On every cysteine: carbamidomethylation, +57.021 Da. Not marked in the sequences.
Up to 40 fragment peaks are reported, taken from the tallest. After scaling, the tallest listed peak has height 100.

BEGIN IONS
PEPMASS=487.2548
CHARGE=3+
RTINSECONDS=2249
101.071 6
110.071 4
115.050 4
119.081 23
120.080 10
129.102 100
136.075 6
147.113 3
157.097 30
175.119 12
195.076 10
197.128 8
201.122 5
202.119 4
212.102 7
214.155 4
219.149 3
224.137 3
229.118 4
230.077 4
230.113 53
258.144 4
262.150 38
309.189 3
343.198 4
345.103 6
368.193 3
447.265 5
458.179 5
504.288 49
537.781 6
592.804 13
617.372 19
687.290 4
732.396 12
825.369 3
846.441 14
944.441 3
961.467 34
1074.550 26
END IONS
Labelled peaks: 175.119: y1 +R; 262.150: y2 +S; 504.288: y3 +K(gg); 617.372: y4 +L; 309.189: y4++; 732.396: y5 +D; 846.441: y6 +N; 961.467: y7 +D; 1074.550: y8 +I; 537.781: y8++; 157.097: b2 +GV; 258.144: b3 +T; 944.441: y7-NH3; 592.804: y9-H2O++; 368.193: b4-H2O; 825.369: b8-H2O; 129.102: a2; 201.122: int(VT); 202.119: int(TQ-CO); 212.102: int(TQ-H2O); 229.118: int(ID); 230.077: int(DN); 230.113: int(TQ); 343.198: int(TQI); 345.103: int(DND); 101.071: immonium Q
Proposed peptide: GVTQIDNDLK(gg)SR
Conf.: near certain, 99%
Molecular formula: C59H102N20O23 | Theoretical neutral mass: 1458.7427 Da | Mass error: -0.1 ppm | Intensity explained: 84% | Cleavages seen: 10 of 11

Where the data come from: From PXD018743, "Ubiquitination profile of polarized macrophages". The specimen is from Mus musculus. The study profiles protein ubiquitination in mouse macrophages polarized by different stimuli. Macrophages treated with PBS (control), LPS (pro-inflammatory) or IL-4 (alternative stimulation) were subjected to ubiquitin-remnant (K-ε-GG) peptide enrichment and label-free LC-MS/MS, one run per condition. Sample details: material: macrophages; treatment: lipopolysaccharide; extract: K-ε-GG ubiquitin remnant peptide enrichment. The enzyme used for digestion was trypsin. Peptides were fragmented with HCD and the spectra were recorded on Q Exactive.